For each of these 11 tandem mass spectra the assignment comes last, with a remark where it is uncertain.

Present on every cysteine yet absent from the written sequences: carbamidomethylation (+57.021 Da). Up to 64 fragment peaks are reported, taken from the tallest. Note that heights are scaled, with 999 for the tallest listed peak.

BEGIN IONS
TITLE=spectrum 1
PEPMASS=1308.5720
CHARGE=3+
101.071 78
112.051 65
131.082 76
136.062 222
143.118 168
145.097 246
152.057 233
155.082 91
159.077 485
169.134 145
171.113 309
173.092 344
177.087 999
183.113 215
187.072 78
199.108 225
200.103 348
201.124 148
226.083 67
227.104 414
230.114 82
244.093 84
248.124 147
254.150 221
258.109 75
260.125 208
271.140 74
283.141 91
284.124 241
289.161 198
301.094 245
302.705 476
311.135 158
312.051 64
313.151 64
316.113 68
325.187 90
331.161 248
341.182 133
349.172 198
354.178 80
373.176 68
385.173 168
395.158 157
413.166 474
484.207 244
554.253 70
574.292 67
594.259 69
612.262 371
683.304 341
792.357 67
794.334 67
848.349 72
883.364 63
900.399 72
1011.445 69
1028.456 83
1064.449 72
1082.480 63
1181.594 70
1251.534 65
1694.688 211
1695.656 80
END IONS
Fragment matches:
- y2, 177.09
- y3, 248.12
- y4, 349.17
- y37+++, 1251.53
- b2, 171.11
- b15, 1694.69
- y2-H2O, 159.08
- y3-H2O, 230.11
- y4-H2O, 331.16
- a2, 143.12
- internal AGA, 200.10
- internal GEA, 258.11
- internal GTT, 260.13
- internal AQA, 271.14
- internal PEG, 284.12
- internal PTN, 313.15
- internal EGE, 316.11
- internal PDK, 341.18
- internal EPEG, 413.17
- internal PEGEA, 484.21
- internal PEGEAQ, 612.26
- immonium Q, 101.07
Sequence: VAIDS[Phospho]PDKTDEEANEPEGEAQAPTNGTTEQAGAAVTASA isolated at M+1
Posterior probability: 40%
Competing matches: VAIDS[Phospho]PDKTDEEANEPEGEAQAPTN[Deamidated]GTTEQAGAAVTASA (10%)
Either deamidation, or the instrument picked a heavier isotope.
Measured neutral mass: 3922.694 Da (M+1 peak)

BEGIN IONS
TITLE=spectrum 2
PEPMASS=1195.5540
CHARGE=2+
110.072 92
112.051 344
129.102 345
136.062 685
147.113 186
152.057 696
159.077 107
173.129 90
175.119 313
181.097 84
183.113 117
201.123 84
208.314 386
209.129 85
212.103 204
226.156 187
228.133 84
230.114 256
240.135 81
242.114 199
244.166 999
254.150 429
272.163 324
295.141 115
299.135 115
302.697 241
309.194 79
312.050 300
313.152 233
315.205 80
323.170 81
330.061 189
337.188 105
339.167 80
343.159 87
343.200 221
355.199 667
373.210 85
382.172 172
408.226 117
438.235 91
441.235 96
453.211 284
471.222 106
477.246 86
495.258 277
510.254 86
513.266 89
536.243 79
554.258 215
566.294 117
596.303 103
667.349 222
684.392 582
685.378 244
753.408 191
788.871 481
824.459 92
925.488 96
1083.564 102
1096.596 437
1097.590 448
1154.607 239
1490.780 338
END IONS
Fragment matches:
- y1, 147.11
- y2, 244.17
- y3, 373.21
- y6, 684.39
- b2, 201.12
- b3, 272.16
- b4, 343.20
- y1-H2O, 129.10
- y2-H2O, 226.16
- y3-H2O, 355.20
- y7-H3PO4, 753.41
- y8-H3PO4, 824.46
- y9-H3PO4, 925.49
- y11-H3PO4, 1083.56
- y12-H3PO4, 1154.61
- b2-H2O, 183.11
- b3-H2O, 254.15
- b6-H2O, 513.27
- a2, 173.13
- a4, 315.21
- internal SAA-H2O, 212.10
- internal SAA, 230.11
- internal PTLE, 441.24
Sequence: LSAASTAT[Phospho]PSAVASATAS[Phospho]PTLEPK isolated at M+1
Posterior probability: 75%
Competing matches: LSAASTATPS[Phospho]AVASATAS[Phospho]PTLEPK isolated at M+1 (10%)
Same sequence; the site is what is uncertain.
Taxon: Neurospora crassa
Measured neutral mass: 2389.093 Da (M+1 peak)

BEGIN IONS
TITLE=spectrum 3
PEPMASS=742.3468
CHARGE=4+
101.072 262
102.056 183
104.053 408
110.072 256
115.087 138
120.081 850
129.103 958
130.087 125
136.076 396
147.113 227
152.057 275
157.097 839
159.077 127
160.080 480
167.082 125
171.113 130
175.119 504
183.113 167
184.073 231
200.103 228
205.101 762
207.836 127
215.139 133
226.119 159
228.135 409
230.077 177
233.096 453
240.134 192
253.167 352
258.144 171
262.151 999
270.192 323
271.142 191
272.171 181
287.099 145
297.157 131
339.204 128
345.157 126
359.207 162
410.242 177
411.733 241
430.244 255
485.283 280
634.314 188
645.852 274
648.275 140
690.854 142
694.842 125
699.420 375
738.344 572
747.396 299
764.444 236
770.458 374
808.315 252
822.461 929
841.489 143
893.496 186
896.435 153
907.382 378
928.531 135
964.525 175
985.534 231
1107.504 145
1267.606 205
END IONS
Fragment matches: no assignments
Sequence: none found
Measured neutral mass: 2965.358 Da

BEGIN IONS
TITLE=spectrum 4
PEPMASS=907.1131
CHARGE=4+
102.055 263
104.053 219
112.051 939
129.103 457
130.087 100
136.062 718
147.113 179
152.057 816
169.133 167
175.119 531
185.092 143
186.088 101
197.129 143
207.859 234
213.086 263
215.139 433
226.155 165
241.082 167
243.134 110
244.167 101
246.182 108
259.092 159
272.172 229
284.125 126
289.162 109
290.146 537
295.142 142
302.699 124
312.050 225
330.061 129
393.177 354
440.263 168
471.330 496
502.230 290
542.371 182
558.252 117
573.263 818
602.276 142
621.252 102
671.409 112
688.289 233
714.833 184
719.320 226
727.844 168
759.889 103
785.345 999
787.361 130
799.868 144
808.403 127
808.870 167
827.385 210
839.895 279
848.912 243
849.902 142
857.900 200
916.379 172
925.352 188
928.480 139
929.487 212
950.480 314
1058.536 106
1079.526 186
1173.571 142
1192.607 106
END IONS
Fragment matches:
- y1, 175.12
- y2, 290.15
- y4, 502.23
- y5, 573.26
- y6, 688.29
- y7, 785.35
- y7++, 393.18
- y8, 916.38
- b2, 186.09
- b5, 558.25
- internal PDA, 284.13
- immonium E, 102.06
- immonium M, 104.05
Sequence: GQKEDS[Phospho]TATGSKETT[Phospho]PDVGSANEEEMPDAPDDR isolated at M+1
Posterior probability: 15%
Competing matches: GQKEDST[Phospho]ATGSKETT[Phospho]PDVGSANEEEMPDAPDDR isolated at M+1 (10%); GQKEDSTAT[Phospho]GSKETT[Phospho]PDVGSANEEEMPDAPDDR isolated at M+1 (5%); GQKEDS[Phospho]TATGS[Phospho]KETTPDVGSANEEEMPDAPDDR isolated at M+1 (5%)
Same sequence; the site is what is uncertain.
Measured neutral mass: 3624.423 Da (M+1 peak)

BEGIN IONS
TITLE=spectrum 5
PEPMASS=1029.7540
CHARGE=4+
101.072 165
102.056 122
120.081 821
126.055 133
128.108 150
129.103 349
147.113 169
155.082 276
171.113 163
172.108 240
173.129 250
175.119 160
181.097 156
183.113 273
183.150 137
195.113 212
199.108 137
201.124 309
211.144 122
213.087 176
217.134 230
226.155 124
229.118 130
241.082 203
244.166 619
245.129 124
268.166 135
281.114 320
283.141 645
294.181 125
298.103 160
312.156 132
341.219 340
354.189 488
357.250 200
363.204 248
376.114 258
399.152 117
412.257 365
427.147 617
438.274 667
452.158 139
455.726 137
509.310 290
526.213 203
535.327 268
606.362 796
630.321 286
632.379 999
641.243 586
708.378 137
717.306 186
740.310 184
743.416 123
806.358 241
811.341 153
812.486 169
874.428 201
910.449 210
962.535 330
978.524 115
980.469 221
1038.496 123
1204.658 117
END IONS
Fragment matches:
- y1, 147.11
- y4, 412.26
- y5, 509.31
- y6, 606.36
- y10, 962.54
- y12, 1204.66
- b2, 201.12
- b8, 874.43
- y1-H2O, 129.10
- b2-H2O, 183.11
- b3-H2O, 312.16
- a2, 173.13
- immonium E, 102.06
Sequence: VTETESARPIS[Phospho]SGGVEDEVAPTS[Phospho]PIKLEIPTSAPPPPAK isolated at M+1
Posterior probability: 20%
Competing matches: VTETESARPISS[Phospho]GGVEDEVAPTS[Phospho]PIKLEIPTSAPPPPAK isolated at M+1 (15%)
Same sequence; the site is what is uncertain.
Measured neutral mass: 4114.987 Da (M+1 peak)

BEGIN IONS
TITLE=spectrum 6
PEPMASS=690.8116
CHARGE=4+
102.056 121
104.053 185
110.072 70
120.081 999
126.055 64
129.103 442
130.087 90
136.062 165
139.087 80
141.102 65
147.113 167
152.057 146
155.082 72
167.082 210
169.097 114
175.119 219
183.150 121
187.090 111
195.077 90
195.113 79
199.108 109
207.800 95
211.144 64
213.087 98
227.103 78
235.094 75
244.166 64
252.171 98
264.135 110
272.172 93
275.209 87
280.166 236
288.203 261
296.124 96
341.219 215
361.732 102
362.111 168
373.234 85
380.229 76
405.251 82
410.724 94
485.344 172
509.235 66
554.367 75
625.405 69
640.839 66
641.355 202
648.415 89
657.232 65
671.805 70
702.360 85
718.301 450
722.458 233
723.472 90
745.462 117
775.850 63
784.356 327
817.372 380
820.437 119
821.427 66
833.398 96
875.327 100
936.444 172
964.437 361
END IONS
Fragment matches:
- y1, 147.11
- y2, 275.21
- y4, 485.34
- y7, 820.44
- y7++, 410.72
- b6, 718.30
- b7, 817.37
- b8, 964.44
- y1-H2O, 129.10
- y1-NH3, 130.09
- y5-H3PO4, 554.37
- y6-H3PO4, 625.41
- y7-H3PO4, 722.46
- y7-H3PO4++, 361.73
- a2, 235.09
- a8, 936.44
- immonium E, 102.06
- immonium M, 104.05
- immonium F, 120.08
Sequence: MMSRPDVFPPSPESAET[Phospho]PAS[Phospho]PLKK isolated at M+1
Posterior probability: 45%
Competing matches: MMSRPDVFPPS[Phospho]PESAETPAS[Phospho]PLKK isolated at M+1 (30%); MMSRPDVFPPSPES[Phospho]AETPAS[Phospho]PLKK isolated at M+1 (15%)
Same sequence; the site is what is uncertain.
Taxon: Neurospora crassa
Measured neutral mass: 2759.217 Da (M+1 peak)

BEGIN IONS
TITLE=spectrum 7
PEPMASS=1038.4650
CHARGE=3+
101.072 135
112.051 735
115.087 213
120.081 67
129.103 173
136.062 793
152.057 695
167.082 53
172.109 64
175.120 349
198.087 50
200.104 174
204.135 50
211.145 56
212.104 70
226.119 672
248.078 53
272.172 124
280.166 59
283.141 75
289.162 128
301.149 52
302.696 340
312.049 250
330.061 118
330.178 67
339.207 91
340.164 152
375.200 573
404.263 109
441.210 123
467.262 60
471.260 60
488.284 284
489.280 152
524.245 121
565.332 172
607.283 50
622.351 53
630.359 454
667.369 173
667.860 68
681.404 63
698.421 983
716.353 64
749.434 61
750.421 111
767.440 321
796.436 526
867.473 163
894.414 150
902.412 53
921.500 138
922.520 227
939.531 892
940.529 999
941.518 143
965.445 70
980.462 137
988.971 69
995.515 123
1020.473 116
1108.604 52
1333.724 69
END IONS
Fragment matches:
- y1, 175.12
- y3, 404.26
- y5, 630.36
- y7, 894.41
- y8, 965.45
- y12++, 716.35
- b5, 441.21
- y7-H3PO4, 796.44
- y8-H3PO4, 867.47
- y9-H3PO4, 995.52
- y10-H3PO4, 1108.60
- y12-H3PO4, 1333.72
- y12-H3PO4++, 667.37
- b3-H2O, 198.09
- b6-H2O, 524.25
- immonium Q, 101.07
Sequence: TGGPQTTSPAAQSTASAS[Phospho]PQIQAPS[Phospho]PETKR isolated at M+1
Posterior probability: 40%
Competing matches: TGGPQTTS[Phospho]PAAQSTASASPQIQAPS[Phospho]PETKR isolated at M+1 (25%); TGGPQTTSPAAQSTAS[Phospho]ASPQIQAPS[Phospho]PETKR isolated at M+1 (5%); TGGPQTTSPAAQ[Deamidated]S[Phospho]TASASPQIQAPS[Phospho]PETKR (5%)
Measured neutral mass: 3112.373 Da (M+1 peak)

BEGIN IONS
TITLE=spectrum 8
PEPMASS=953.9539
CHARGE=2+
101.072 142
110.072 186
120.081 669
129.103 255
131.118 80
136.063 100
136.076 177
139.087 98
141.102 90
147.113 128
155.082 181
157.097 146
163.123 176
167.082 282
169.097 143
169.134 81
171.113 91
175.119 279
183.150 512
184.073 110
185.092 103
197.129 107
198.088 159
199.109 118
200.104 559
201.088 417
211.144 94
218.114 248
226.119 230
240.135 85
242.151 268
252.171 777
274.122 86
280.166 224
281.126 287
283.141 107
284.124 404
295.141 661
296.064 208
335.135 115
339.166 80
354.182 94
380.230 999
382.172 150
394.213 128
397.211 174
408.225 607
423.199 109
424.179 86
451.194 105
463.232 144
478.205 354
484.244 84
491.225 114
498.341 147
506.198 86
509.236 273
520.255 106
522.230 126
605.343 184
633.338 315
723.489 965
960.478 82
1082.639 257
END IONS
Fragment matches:
- y2, 218.11
- b3, 296.06
- b5, 506.20
- y2-H2O, 200.10
- y2-NH3, 201.09
- b3-H3PO4, 198.09
- b4-H3PO4, 295.14
- b5-H3PO4, 408.23
- b8-H3PO4, 633.34
- a2, 101.07
- a5, 478.21
- internal PGA, 226.12
- internal APA, 240.14
- internal PAD, 284.12
- internal PADL, 397.21
- internal PADLS, 484.24
- internal PGAPAD, 509.24
- immonium F, 120.08
Sequence: GAS[Phospho]PIPGAPADLSAGSFLQA
Posterior probability: 85%
Modifications: phosphorylation on S3
Monoisotopic mass: 1905.8874 Da
Precursor mass error: +3.1 ppm
Taxon: Neurospora crassa
Measured neutral mass: 1905.893 Da

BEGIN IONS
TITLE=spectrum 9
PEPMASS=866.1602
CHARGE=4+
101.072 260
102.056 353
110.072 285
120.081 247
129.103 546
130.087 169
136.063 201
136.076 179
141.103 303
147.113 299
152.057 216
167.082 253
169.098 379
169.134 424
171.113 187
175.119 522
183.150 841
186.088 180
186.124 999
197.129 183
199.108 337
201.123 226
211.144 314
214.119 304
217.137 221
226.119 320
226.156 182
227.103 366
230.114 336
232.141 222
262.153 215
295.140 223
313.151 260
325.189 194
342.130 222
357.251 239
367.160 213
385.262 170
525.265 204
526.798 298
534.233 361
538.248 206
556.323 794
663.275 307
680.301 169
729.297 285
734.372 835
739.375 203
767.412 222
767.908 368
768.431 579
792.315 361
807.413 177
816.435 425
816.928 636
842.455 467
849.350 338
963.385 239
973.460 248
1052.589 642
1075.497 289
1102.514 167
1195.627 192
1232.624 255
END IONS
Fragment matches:
- y1, 175.12
- y5, 556.32
- y8, 842.46
- y10, 1052.59
- y10++, 526.80
- b7, 729.30
- y7-H2O, 767.41
- y26-H3PO4++, 1232.62
- immonium Q, 101.07
- immonium E, 102.06
- immonium H, 110.07
Sequence: SQHSMSAIGSGQASGTGSVAS[Phospho]PELTPIGTQPANVR isolated at M+1
Posterior probability: 20%
Competing matches: S[Phospho]QHSMSAIGSGQASGTGSVASPELTPIGTQPANVR isolated at M+1 (10%); SQHSMSAIGS[Phospho]GQASGTGSVASPELTPIGTQPANVR isolated at M+1 (5%)
Same sequence; the site is what is uncertain.
Measured neutral mass: 3460.612 Da (M+1 peak)

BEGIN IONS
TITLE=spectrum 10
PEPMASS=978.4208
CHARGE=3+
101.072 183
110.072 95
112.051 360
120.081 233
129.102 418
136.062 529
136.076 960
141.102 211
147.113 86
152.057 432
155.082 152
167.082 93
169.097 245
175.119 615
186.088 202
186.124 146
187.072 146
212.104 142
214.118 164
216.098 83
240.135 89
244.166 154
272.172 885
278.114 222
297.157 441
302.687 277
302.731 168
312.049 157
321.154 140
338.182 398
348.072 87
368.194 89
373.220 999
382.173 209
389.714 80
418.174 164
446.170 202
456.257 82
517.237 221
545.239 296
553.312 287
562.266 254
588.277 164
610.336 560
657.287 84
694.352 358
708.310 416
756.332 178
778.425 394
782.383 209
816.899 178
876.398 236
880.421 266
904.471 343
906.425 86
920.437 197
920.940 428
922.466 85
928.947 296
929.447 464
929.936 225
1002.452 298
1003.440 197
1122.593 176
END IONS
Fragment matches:
- y1, 175.12
- y3, 373.22
- y6, 708.31
- y8, 876.40
- b3, 186.09
- b6, 562.27
- y4-H3PO4, 456.26
- y5-H3PO4, 553.31
- y6-H3PO4, 610.34
- y8-H3PO4, 778.43
- y8-H3PO4++, 389.71
- y10-H3PO4, 1002.45
- b5-NH3, 446.17
- b6-NH3, 545.24
- internal PAQ, 297.16
- internal PAQA, 368.19
- immonium Q, 101.07
- immonium Y, 136.08
Sequence: GGAYNVATTNPAQASSDNLGS[Phospho]PAGPT[Phospho]PTR isolated at M+1
Posterior probability: 65%
Competing matches: GGAYNVATTNPAQASSDN[Deamidated]LGS[Phospho]PAGPT[Phospho]PTR (5%); GGAYNVATTN[Deamidated]PAQASSDNLGS[Phospho]PAGPT[Phospho]PTR (5%)
Either deamidation, or the instrument picked a heavier isotope.
Measured neutral mass: 2932.241 Da (M+1 peak)

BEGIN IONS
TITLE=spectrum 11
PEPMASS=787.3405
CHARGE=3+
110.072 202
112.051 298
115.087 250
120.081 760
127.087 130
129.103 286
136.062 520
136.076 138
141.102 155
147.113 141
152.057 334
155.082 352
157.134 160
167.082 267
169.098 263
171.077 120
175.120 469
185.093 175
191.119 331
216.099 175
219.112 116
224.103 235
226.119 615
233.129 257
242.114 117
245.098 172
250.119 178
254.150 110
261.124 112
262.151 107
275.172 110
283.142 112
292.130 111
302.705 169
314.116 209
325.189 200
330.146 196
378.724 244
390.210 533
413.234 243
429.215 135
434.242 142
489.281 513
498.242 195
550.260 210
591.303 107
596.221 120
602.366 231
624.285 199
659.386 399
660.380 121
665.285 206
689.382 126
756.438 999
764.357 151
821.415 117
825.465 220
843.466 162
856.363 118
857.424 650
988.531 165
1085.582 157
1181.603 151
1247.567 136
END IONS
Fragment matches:
- y1, 175.12
- y3, 390.21
- y4, 489.28
- y5, 602.37
- y6, 659.39
- y7, 756.44
- y7++, 378.72
- b5, 596.22
- y8-H3PO4, 825.47
- y8-H3PO4++, 413.23
- y9-H3PO4, 988.53
- y10-H3PO4, 1085.58
- b3-H3PO4, 254.15
- b5-H3PO4, 498.24
- a2, 157.13
- internal PAN, 283.14
- immonium Y, 136.08
Sequence: AIS[Phospho]PM[Oxidation]PSPANGGPYS[Phospho]PGLVSQR isolated at M+1
Posterior probability: 90%
Modifications: phosphorylation on S3, oxidation on M5 and phosphorylation on S15
Monoisotopic mass: 2358.0117 Da
Taxon: Neurospora crassa
Measured neutral mass: 2359.000 Da (M+1 peak)

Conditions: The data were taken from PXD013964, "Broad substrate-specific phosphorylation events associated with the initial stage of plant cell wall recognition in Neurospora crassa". Biological source: Neurospora crassa. The protease here was trypsin. Acquisition was done on Q Exactive.